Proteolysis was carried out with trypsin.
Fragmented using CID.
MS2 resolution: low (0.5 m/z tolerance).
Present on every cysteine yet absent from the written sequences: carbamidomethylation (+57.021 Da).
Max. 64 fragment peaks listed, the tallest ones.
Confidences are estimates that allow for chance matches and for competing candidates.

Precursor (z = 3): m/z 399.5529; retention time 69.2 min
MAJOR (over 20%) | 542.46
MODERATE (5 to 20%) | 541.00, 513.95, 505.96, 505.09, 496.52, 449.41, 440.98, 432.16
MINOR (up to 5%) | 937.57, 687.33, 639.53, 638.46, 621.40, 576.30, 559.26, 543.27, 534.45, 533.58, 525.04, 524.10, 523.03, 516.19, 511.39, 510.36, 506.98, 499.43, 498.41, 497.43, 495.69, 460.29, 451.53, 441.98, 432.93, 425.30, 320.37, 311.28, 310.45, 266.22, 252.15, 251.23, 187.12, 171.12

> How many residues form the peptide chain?
Length: 10 residues.

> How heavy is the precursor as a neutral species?
Mass (neutral) 1195.637 Da, computed as (m/z − 1.00728) × 3.

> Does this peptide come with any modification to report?
No modification to report.

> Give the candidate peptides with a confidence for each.
  LGECVQLLHK (firm)

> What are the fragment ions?
266.22 is y2-H2O+; 432.16 is a4+; 440.98 is y7-NH3++; 449.41 is y7++; 505.09 is y8-H2O++; 510.36 is y4+; 511.39 is y4+ iso1; 513.95 is y8++; 542.46 is y9++; 638.46 is y5+

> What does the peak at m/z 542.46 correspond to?
The ion y9++ accounts for m/z 542.46: the last 9 residues (GECVQLLHK), charge 2+.

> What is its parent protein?
Formimidoylglutamase (B9G79_09985, A0A1Z3N8R8, Bdellovibrio bacteriovorus), residues 23 to 32.

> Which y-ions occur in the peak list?
y4, y5, y7, y8 and y9.

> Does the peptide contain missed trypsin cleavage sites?
No.